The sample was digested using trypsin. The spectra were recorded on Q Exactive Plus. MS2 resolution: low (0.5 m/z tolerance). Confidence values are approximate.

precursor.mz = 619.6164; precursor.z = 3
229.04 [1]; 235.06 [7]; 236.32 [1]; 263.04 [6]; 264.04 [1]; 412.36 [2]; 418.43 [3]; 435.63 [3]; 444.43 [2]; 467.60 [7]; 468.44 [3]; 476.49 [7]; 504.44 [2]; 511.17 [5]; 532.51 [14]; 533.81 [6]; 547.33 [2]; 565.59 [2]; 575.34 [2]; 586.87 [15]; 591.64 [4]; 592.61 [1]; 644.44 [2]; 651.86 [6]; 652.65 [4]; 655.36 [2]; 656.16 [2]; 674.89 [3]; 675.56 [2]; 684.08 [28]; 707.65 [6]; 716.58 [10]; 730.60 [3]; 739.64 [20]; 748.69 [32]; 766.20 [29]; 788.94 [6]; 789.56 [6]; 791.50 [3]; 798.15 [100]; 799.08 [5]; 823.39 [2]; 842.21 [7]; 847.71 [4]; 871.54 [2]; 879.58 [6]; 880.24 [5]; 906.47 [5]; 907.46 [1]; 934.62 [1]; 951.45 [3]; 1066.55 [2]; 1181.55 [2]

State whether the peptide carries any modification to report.
Yes. To be listed: oxidation on M10.

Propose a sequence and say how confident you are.
VYVEGKDDQM[+15.9949]EEKDR, probability 0.99

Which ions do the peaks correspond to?
418.43	y3
547.33	y4
823.39	y6
951.45	y7
476.49	y7²⁺
1066.55	y8
533.81	y8²⁺
655.36	y10²⁺
684.08	y11²⁺
748.69	y12²⁺
798.15	y13²⁺
532.51	y13³⁺
879.58	y14²⁺
586.87	y14³⁺
263.04	b2
791.50	b7
906.47	b8
235.06	a2
739.64	y12-H2O²⁺ or y12-NH3²⁺
907.46	b8+i